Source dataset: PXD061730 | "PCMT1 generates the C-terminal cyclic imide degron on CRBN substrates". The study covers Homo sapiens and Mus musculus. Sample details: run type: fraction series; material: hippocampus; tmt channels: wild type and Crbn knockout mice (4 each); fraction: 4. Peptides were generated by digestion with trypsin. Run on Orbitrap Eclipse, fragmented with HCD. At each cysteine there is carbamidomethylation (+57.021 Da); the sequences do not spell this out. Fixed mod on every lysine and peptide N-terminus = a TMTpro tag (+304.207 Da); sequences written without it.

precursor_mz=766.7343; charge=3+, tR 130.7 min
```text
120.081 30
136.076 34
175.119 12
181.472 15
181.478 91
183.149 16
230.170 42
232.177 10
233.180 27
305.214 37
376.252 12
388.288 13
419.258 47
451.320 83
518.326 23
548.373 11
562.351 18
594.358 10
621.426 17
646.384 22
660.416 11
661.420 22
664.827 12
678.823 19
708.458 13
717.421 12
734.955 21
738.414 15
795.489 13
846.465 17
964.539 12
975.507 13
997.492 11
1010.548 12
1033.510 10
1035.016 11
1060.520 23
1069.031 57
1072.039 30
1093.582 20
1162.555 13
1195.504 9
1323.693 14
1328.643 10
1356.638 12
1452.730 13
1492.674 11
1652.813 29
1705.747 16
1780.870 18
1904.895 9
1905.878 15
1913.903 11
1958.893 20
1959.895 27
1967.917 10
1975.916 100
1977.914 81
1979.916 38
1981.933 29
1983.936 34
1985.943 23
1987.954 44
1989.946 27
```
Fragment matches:
m/z 120.081: immonium F
m/z 305.214: cleaved tag
m/z 419.258: b1
m/z 451.320: y1
m/z 518.326: b2
m/z 621.426: y3
m/z 646.384: b3
m/z 708.458: y4
m/z 717.421: b4
m/z 795.489: y5
m/z 846.465: b5
m/z 975.507: b6
m/z 1093.582: y7
m/z 1323.693: y9
m/z 1328.643: a9
m/z 1356.638: b9
m/z 1452.730: y10
m/z 1652.813: y12
m/z 1780.870: y13
Possible sequences:
- NVQAEEMVEFSSGLK plus a sodium ion in place of a proton (+21.982 Da), site not determined: 90%
Precursor neutral mass: 2297.181 Da